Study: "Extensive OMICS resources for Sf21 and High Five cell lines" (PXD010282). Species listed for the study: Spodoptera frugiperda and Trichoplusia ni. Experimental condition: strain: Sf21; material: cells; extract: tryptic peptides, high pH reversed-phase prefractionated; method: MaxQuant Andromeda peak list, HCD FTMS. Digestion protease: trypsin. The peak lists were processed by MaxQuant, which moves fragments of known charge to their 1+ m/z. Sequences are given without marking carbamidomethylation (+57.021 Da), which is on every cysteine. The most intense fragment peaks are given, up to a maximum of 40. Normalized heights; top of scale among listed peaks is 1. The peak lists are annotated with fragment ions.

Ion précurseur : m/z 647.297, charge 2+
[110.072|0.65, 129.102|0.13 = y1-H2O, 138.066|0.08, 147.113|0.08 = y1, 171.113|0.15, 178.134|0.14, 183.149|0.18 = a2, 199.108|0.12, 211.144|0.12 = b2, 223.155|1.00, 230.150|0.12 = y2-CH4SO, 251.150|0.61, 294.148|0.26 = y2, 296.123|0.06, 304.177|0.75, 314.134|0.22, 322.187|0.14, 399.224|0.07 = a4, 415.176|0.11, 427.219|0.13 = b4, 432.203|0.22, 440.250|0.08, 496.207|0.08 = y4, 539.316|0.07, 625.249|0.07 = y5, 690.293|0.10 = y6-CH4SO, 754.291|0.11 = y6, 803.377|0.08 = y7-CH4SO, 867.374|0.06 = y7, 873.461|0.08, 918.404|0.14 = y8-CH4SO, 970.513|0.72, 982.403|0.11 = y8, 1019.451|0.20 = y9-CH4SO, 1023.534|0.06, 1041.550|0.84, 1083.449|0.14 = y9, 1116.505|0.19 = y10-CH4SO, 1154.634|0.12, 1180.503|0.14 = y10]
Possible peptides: {"LPTDIEESDM[Oxidation]K": "99%"}
Modifications: oxidation on M10
Molecular formula: C53H88N12O23S
Intensity explained: 29%
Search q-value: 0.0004
Precursor neutral mass: 1292.579 Da
Order taken from the database: S8-D9